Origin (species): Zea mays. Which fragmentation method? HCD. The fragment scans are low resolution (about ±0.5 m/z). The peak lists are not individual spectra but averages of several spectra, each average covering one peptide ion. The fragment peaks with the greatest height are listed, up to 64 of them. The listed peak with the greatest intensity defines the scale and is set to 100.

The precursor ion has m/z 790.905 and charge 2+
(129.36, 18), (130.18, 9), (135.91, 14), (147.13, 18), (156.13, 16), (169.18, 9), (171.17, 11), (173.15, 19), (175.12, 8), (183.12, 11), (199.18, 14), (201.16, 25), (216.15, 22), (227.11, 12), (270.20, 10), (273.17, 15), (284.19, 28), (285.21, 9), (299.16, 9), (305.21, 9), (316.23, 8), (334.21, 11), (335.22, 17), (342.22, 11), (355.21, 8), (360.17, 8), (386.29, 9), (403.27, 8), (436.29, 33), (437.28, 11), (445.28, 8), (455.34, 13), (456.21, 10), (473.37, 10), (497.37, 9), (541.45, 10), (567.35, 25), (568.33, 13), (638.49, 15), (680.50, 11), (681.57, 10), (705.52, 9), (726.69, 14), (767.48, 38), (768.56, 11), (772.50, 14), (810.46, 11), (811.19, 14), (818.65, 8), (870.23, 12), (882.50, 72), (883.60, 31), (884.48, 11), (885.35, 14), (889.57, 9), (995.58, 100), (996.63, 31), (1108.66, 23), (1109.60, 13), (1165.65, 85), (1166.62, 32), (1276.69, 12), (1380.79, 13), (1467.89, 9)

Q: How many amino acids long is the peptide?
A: A total of 15 residues.

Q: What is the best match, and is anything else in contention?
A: ISSQGLLDSLMTGMK (confidence 99%)

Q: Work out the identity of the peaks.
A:
147.13 y1+
335.22 y3+
436.29 y4+
567.35 y5+
680.50 y6+
767.48 y7+
882.50 y8+
995.58 y9+
1108.66 y10+
1165.65 y11+
1380.79 y13+
1467.89 y14+
201.16 b2+
473.37 b5+
1276.69 y12-NH3+
183.12 b2-H2O+
270.20 b3-H2O+
455.34 b5-H2O+
173.15 a2+
445.28 a5+
437.28 y4+ M+1
768.56 y7+ M+1
883.60 y8+ M+1
996.63 y9+ M+1
1109.60 y10+ M+1
1166.62 y11+ M+1

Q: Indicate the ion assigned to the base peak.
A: The identity of the m/z 995.58 peak is y9+: the last 9 residues (LDSLMTGMK), charge 1+.

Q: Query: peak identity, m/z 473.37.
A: It is b5+ at m/z 473.37: the first 5 residues (ISSQG), charge 1+.

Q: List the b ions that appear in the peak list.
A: b2 and b5.

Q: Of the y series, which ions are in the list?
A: y1, y3, y4, y5, y6, y7, y8, y9, y10, y11, y13 and y14.